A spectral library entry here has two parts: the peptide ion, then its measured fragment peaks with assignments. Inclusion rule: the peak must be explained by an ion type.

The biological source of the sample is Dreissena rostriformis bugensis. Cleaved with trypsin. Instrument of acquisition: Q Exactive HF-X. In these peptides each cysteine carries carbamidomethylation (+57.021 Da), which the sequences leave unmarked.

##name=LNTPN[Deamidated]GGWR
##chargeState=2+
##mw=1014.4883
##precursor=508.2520
# Product m/z	Relative [%]	ion
158.092	8	y(1)-NH3
175.119	63	y(1)
200.139	14	a(2)
211.107	15	b(2)-NH3
228.134	63	b(2)
329.182	10	b(3)
344.162	32	y(6) 2+
361.196	11	y(2)
385.683	9	y(7)-H2O 2+
442.703	11	y(8)-H2O 2+
475.240	79	y(4)
590.266	34	y(5)
687.317	100	y(6)
788.371	39	y(7)
902.406	16	y(8)
ID confidence: 0.99